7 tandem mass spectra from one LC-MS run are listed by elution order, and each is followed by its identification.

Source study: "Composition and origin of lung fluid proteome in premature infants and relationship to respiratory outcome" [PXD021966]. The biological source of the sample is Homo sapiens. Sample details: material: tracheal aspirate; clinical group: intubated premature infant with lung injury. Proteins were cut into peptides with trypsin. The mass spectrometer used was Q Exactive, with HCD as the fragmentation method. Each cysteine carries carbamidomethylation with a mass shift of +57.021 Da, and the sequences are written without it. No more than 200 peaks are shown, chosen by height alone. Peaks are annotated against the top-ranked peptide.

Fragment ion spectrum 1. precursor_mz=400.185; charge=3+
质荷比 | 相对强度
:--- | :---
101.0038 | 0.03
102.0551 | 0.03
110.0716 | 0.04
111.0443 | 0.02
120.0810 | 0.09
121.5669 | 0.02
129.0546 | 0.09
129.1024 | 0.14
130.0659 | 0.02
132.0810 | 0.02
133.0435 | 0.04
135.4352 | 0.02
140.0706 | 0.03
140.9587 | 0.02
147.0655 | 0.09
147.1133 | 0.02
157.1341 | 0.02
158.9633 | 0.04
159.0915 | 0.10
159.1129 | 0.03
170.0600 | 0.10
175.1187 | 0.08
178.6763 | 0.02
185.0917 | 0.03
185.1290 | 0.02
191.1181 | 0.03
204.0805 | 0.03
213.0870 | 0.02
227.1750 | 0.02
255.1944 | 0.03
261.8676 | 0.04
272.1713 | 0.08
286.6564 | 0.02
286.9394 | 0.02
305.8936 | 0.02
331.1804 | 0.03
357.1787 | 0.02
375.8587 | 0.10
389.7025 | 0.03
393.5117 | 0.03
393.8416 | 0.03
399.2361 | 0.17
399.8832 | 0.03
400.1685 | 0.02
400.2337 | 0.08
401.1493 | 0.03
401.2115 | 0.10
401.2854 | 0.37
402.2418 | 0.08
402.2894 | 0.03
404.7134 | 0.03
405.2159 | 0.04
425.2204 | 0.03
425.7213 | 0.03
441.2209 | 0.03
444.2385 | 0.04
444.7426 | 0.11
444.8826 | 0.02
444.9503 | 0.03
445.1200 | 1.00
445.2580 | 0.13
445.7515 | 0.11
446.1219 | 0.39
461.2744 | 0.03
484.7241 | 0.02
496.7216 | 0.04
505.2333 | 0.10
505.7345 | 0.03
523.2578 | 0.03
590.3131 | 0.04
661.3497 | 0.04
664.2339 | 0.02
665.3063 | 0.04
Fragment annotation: y1 +K at 147.1133, y4 +EGK at 461.2744, y5 +E at 590.3131, y6 +A at 661.3497, y6++ at 331.1804, y7++ +F at 404.7134, y8++ +C at 484.7241, y1-H2O at 129.1024, y4-NH3 at 444.2385, y5-H2O++ at 286.6564, b2-H2O at 213.0870, a1 at 102.0551, immonium F at 120.0810, immonium C(cam) at 133.0435
Putative peptide: ETCFAEEGKK 90%
Neutral mass: 1197.533 Da; Order not shown by the fragments: E1-T2, E7-K9

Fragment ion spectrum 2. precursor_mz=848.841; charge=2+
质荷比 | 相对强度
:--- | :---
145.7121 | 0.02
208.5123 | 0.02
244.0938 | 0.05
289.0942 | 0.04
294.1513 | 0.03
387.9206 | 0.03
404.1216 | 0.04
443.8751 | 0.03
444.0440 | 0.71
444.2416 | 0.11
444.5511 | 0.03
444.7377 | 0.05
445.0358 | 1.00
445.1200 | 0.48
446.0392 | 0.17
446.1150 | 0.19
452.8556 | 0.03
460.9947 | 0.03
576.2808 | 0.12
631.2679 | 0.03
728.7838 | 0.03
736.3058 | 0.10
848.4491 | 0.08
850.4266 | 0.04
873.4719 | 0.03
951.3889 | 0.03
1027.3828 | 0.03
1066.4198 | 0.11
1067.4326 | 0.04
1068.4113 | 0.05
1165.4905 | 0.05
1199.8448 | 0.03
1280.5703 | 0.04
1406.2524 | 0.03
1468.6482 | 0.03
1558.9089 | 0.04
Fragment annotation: y2 +M(ox)K at 294.1513, y5 +PGQ at 576.2808, y6 +C at 736.3058, y8 +SQ at 951.3889, y9 +D at 1066.4198, y10 +V at 1165.4905, b2 +DQ at 244.0938, b3 +C at 404.1216, y9 isotope at 1067.4326
Putative peptide: DQCQVDSQCPGQM(ox)K 90%
Neutral mass: 1695.667 Da; Order not shown by the fragments: D1-Q2, S7-Q8, P10-Q12, M13-K14

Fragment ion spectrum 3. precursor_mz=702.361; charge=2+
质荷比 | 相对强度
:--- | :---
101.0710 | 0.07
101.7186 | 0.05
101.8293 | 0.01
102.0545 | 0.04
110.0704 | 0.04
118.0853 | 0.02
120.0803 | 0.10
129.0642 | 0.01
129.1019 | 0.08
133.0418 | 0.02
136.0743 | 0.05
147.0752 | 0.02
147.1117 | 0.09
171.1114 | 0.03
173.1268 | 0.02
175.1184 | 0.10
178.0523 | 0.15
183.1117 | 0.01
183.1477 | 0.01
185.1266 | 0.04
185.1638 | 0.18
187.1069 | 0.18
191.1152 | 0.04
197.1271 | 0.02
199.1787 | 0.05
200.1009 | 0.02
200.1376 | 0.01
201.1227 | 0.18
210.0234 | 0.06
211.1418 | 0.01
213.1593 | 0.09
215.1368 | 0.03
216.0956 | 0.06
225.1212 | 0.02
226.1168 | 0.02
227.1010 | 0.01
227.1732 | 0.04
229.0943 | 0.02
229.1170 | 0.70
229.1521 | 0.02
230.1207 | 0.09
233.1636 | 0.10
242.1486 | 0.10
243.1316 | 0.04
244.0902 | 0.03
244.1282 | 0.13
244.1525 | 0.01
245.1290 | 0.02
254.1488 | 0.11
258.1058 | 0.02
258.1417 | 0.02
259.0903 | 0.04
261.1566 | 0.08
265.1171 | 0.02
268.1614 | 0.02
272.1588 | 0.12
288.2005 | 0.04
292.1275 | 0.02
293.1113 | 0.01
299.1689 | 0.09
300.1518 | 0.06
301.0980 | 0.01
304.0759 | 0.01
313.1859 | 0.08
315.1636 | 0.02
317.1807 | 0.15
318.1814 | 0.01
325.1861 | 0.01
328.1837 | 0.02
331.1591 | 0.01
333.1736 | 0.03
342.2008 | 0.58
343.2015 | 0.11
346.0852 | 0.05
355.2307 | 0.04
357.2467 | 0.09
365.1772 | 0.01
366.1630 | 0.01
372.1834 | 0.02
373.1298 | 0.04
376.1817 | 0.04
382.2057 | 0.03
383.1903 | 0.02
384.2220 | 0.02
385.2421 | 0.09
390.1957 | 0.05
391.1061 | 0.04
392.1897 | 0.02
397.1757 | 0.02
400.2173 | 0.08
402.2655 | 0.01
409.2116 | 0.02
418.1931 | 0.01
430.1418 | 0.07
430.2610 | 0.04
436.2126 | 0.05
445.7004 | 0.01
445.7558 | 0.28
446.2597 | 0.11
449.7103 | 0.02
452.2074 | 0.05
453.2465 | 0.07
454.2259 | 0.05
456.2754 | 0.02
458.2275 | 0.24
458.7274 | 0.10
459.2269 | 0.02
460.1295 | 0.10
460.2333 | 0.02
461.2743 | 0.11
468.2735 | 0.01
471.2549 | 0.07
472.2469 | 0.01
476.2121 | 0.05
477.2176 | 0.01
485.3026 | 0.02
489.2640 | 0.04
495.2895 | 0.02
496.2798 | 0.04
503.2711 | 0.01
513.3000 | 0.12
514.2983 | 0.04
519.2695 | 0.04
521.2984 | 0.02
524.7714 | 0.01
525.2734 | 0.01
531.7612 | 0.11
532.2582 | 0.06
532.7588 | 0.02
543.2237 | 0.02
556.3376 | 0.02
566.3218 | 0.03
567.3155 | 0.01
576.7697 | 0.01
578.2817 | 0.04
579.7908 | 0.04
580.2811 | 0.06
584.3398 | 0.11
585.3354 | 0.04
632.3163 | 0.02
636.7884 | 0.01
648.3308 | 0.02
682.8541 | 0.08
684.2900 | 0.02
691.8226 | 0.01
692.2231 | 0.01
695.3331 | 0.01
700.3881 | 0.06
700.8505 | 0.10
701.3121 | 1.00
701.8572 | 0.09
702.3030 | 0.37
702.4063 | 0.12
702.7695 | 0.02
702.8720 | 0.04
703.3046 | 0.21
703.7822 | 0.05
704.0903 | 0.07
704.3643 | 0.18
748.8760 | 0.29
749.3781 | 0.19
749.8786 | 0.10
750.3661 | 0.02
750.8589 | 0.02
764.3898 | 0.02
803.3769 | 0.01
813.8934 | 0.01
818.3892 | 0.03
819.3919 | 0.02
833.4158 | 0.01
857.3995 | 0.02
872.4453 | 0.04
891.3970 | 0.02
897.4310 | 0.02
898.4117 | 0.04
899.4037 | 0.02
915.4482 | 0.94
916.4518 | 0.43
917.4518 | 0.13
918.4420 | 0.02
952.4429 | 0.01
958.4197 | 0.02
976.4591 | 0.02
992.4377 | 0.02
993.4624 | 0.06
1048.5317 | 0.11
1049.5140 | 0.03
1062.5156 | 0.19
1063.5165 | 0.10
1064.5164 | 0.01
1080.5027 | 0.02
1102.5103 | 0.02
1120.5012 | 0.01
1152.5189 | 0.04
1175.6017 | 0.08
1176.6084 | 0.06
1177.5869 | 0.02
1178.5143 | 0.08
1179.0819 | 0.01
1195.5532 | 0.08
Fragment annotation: y1 +K at 147.1117, y3 +GE at 333.1736, y5 +SV at 519.2695, y8 +NGQ at 818.3892, y9 +P at 915.4482, y9++ at 458.2275, y10 +F at 1062.5156, y10++ at 531.7612, y11 +L at 1175.6017, b2 +VE at 229.1170, b3 +L at 342.2008, b4 +F at 489.2640, y1-H2O at 129.1019, y2-H2O at 258.1417, y3-H2O at 315.1636, y9-H2O at 897.4310, y9-NH3 at 898.4117, y9-NH3++ at 449.7103, y11-NH3++ at 579.7908, b4-H2O at 471.2549, a2 at 201.1227, a4 at 461.2743, internal-SV at 187.1069, internal-EL-CO at 215.1368, internal-QS at 216.0956, internal-EL-H2O at 225.1212, internal-SVG-H2O at 226.1168, internal-LF-CO at 233.1636, internal-EL at 243.1316, internal-SVG at 244.1282, internal-FP at 245.1290, internal-LF at 261.1566, internal-GQSV at 372.1834, immonium Q at 101.0710, immonium E at 102.0545, immonium F at 120.0803, b2 isotope at 230.1207, b3 isotope at 343.2015, y9++ isotope at 458.7274, y9++ 2nd isotope at 459.2269, y10++ isotope at 532.2582, y10++ 2nd isotope at 532.7588, y8 isotope at 819.3919, y9 isotope at 916.4518, y9 2nd isotope at 917.4518, y10 isotope at 1063.5165, y10 2nd isotope at 1064.5164, y11 isotope at 1176.6084
Putative peptide: VELFPNGQSVGEK 99%
Neutral mass: 1402.707 Da; Order not shown by the fragments: V1-E2, N6-Q8, S9-V10, G11-E12

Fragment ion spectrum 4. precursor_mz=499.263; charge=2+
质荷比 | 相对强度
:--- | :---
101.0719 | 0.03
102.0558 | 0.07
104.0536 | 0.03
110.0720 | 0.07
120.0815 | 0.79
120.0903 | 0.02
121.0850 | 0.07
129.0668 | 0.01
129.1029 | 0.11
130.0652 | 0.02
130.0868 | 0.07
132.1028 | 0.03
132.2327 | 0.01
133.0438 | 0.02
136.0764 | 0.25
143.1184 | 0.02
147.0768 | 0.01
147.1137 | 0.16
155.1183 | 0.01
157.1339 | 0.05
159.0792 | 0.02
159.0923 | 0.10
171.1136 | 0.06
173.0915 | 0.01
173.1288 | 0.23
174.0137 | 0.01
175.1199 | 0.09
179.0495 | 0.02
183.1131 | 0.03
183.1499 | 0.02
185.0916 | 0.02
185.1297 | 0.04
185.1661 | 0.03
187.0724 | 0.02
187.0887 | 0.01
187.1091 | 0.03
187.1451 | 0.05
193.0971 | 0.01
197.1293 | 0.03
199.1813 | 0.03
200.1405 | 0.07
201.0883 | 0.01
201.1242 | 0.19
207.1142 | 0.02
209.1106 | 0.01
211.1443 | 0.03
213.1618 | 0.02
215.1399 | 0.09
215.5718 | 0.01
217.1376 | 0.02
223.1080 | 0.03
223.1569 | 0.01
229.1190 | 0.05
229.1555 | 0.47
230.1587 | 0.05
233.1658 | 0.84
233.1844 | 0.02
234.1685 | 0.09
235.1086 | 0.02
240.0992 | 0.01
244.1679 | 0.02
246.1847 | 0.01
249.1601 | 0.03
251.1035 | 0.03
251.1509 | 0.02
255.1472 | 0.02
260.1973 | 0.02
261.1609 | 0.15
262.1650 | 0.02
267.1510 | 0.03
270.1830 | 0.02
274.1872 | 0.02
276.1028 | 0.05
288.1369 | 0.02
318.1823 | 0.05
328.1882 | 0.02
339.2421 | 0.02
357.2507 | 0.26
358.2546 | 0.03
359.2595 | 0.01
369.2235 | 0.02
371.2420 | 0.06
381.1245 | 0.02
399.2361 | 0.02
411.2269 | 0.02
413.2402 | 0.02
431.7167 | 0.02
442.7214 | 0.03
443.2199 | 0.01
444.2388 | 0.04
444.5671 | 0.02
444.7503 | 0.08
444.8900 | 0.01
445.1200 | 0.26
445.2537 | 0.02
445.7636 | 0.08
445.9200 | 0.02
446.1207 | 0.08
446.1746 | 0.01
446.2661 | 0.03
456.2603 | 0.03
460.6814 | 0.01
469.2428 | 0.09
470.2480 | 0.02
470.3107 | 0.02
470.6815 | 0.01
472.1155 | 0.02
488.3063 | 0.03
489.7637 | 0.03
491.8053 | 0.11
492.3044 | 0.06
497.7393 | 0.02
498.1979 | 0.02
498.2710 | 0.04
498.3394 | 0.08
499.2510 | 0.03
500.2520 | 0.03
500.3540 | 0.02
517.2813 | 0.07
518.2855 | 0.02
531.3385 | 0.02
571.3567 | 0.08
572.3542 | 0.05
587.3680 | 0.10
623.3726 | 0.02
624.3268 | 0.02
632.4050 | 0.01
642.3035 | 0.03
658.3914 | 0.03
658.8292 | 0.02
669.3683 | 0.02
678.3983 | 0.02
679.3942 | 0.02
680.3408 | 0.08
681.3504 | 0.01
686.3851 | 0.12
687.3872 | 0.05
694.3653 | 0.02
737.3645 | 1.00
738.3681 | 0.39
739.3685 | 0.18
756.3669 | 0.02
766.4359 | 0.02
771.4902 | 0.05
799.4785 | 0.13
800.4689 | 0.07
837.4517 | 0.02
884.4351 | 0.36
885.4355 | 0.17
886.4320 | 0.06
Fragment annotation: y1 +K at 147.1137, y2 +L at 260.1973, y3 +P at 357.2507, y4 +C at 517.2813, y5 +Y at 680.3408, y6 +G at 737.3645, y7 +F at 884.4351, y7++ at 442.7214, b2 +LF at 261.1609, b3 +G at 318.1823, y1-H2O at 129.1029, y1-NH3 at 130.0868, y3-H2O at 339.2421, a2 at 233.1658, internal-PL-CO at 183.1499, internal-PL at 211.1443, internal-GYC at 381.1245, immonium F at 120.0815, immonium C(cam) at 133.0438, immonium Y at 136.0764, immonium F isotope at 121.0850, a2 isotope at 234.1685, b2 isotope at 262.1650, y3 isotope at 358.2546, y3 2nd isotope at 359.2595, y7++ isotope at 443.2199, y4 isotope at 518.2855, y5 isotope at 681.3504, y6 isotope at 738.3681, y6 2nd isotope at 739.3685, y7 isotope at 885.4355, y7 2nd isotope at 886.4320
Putative peptide: LFGYCPLK 99%
Neutral mass: 996.511 Da; Order not shown by the fragments: none

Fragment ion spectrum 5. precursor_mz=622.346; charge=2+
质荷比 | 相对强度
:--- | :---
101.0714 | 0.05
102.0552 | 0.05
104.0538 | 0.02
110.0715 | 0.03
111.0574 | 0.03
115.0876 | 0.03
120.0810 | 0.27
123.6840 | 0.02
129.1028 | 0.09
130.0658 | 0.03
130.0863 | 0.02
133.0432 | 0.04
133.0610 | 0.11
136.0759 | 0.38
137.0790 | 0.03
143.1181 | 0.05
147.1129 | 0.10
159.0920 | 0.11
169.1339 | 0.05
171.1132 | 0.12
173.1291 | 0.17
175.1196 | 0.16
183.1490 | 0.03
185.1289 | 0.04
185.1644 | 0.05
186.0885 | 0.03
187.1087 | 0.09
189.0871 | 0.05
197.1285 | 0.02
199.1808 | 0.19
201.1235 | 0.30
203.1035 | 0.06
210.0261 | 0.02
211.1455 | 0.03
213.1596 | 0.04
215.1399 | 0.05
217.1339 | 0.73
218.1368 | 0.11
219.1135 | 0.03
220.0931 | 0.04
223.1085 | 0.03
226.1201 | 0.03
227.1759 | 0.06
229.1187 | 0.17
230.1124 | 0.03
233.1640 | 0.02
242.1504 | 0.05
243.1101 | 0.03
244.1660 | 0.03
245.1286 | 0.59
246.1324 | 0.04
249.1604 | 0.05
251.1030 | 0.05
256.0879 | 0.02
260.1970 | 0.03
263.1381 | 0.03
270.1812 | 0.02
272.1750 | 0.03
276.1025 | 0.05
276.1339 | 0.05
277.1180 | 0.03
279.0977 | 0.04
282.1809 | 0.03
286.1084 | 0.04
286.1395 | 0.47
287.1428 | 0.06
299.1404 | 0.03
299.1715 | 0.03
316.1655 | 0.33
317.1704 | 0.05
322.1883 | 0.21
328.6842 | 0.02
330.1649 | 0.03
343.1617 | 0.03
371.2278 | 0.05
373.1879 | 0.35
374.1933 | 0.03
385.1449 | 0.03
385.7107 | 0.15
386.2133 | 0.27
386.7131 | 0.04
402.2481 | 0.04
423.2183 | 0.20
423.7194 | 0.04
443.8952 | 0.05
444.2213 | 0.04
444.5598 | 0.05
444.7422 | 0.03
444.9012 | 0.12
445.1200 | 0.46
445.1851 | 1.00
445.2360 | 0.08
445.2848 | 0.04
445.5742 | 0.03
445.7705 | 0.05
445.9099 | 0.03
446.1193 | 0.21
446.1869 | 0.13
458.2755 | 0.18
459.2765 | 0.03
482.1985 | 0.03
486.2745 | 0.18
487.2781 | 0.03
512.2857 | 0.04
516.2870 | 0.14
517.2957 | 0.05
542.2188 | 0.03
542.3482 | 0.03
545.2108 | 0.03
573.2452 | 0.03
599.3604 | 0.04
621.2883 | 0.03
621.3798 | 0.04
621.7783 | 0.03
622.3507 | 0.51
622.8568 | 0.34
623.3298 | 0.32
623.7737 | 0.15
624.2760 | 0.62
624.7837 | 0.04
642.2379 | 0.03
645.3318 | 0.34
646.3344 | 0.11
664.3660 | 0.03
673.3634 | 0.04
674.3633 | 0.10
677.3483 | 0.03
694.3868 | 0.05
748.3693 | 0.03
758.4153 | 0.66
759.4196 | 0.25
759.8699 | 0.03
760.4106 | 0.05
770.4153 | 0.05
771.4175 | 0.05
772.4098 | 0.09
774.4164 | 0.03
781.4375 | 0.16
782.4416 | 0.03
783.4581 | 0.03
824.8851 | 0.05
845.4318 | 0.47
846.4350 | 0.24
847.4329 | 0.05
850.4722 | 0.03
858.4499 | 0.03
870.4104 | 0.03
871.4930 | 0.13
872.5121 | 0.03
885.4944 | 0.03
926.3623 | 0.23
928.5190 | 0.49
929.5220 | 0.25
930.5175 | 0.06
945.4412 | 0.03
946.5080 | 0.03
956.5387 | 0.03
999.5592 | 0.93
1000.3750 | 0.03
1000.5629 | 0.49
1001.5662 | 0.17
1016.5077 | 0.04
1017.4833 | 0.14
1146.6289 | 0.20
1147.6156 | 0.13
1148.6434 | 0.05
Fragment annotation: y1 +R at 175.1196, y6 at 645.3318, y7 +L at 758.4153, y8 +L at 871.4930, b2 +LV at 213.1596, b3 +C at 373.1879, b4 +L at 486.2745, b5 +L at 599.3604, y4-NH3 at 444.2213, a2 at 185.1644, immonium Q at 101.0714, immonium C(cam) at 133.0432, b3 isotope at 374.1933, b4 isotope at 487.2781, y6 isotope at 646.3344, y7 isotope at 759.4196
Putative peptide: LVCLLPSSQAR 90%
Neutral mass: 1242.677 Da; Order not shown by the fragments: L1-V2, P6-A10

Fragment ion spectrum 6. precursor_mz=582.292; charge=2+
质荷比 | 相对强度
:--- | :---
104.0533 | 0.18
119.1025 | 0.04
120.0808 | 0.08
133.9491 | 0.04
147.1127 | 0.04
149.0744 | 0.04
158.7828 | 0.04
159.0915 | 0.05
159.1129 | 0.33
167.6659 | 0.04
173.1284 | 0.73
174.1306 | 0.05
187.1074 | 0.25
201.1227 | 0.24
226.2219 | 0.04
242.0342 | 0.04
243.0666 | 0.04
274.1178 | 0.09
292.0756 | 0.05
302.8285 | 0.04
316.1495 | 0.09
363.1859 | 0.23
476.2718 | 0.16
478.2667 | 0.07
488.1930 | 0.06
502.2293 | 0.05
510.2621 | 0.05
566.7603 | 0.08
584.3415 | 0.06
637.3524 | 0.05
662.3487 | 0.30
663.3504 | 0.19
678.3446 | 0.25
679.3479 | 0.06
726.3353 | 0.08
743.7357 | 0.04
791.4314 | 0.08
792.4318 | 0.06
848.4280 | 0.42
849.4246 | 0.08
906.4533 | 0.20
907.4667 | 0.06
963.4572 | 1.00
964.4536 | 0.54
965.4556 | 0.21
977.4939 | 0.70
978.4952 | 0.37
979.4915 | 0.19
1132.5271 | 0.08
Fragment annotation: y1 +K at 147.1127, y3 +TD at 363.1859, y4 +I at 476.2718, y5 +W at 662.3487, y6 +W at 848.4280, y7 +D at 963.4572, b2 +SL at 201.1227, b3 +D at 316.1495, b4 +W at 502.2293, a2 at 173.1284, internal-DWW at 488.1930, immonium W at 159.0915, a2 isotope at 174.1306, y5 isotope at 663.3504, y6 isotope at 849.4246, y7 isotope at 964.4536, y7 2nd isotope at 965.4556
Putative peptide: SLDWWITDK 99%
Neutral mass: 1162.569 Da; Order not shown by the fragments: S1-L2, T7-D8

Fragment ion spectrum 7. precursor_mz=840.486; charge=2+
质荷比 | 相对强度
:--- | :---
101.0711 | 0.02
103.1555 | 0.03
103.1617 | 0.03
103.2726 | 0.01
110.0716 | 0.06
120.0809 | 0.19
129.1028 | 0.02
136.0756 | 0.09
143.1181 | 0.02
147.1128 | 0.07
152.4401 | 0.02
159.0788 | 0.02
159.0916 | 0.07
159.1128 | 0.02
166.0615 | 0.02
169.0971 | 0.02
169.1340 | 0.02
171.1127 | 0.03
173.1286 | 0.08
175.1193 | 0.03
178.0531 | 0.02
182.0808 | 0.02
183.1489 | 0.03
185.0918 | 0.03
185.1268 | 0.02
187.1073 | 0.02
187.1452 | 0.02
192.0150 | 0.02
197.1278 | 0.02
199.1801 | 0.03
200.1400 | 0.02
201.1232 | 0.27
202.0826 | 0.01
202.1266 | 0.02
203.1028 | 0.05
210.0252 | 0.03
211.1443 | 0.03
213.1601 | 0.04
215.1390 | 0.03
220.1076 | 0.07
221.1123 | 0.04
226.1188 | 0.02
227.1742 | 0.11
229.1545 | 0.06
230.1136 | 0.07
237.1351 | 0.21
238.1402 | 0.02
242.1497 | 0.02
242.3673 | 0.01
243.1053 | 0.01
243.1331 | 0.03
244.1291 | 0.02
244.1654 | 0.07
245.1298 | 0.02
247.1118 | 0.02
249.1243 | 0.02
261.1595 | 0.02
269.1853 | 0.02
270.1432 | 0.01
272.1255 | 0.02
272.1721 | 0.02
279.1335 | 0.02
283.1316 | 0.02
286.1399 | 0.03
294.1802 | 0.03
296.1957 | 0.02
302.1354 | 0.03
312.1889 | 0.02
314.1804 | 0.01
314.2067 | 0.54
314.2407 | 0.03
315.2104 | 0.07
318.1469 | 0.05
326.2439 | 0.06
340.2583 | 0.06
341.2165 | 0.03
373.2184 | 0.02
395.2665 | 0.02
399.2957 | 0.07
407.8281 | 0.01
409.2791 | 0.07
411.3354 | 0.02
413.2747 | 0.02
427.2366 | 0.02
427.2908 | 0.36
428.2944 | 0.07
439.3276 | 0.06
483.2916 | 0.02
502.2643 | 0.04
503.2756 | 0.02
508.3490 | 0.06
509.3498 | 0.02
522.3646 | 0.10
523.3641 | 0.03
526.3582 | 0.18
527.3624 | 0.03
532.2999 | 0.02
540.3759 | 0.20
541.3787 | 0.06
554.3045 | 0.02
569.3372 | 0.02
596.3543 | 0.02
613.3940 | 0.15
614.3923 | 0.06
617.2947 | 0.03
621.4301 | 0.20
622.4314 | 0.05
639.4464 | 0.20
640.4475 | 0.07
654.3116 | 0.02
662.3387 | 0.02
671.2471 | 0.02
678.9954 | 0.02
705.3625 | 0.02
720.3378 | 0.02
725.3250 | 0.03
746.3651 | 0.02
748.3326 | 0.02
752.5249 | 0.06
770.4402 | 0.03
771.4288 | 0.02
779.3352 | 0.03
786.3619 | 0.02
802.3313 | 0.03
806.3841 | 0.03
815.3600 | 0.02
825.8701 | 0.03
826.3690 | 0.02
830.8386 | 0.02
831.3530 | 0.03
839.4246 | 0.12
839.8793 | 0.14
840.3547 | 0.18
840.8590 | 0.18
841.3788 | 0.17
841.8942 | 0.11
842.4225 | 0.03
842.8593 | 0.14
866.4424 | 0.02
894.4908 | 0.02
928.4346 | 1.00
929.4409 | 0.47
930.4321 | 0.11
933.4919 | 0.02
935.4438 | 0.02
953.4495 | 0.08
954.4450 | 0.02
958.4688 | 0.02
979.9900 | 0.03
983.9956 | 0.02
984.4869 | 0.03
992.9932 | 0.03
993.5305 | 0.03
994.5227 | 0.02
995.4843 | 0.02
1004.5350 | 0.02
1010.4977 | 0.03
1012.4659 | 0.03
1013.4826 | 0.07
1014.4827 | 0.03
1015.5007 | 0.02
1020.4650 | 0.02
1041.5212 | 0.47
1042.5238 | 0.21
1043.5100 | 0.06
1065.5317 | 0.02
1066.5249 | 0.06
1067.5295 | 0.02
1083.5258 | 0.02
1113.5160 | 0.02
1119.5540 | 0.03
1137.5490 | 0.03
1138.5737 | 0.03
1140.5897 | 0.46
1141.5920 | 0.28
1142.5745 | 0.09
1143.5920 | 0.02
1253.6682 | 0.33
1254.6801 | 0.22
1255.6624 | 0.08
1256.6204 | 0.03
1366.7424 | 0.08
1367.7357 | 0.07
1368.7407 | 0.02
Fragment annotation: y1 +R at 175.1193, y2 +P at 272.1721, y3 +T at 373.2184, y4 +E at 502.2643, y5 +D at 617.2947, y8 +PVD at 928.4346, y9 +I at 1041.5212, y10 +V at 1140.5897, y11 +I at 1253.6682, y12 +I at 1366.7424, b2 +TV at 201.1232, b3 +L at 314.2067, b4 +I at 427.2908, b5 +I at 540.3759, b6 +V at 639.4464, b7 +I at 752.5249, b3-H2O at 296.1957, b4-H2O at 409.2791, b5-H2O at 522.3646, b6-H2O at 621.4301, a2 at 173.1286, a4 at 399.2957, internal-PV-CO at 169.1340, internal-IP-CO at 183.1489, internal-PV at 197.1278, internal-LI-CO at 199.1801, internal-IP at 211.1443, internal-VL at 213.1601, internal-LI at 227.1742, internal-VLI at 326.2439, internal-LII at 340.2583, internal-VLII at 439.3276, b2 isotope at 202.1266, b3 isotope at 315.2104, b4 isotope at 428.2944, b5-H2O isotope at 523.3641, b5 isotope at 541.3787, b6-H2O isotope at 622.4314, b6 isotope at 640.4475, y8 isotope at 929.4409, y9 isotope at 1042.5238, y10 isotope at 1141.5920, y11 isotope at 1254.6801, y12 isotope at 1367.7357, y12 2nd isotope at 1368.7407
Putative peptide: TVLIIVIPVDDETPR 99%
Neutral mass: 1678.957 Da; Order not shown by the fragments: T1-V2, P8-D10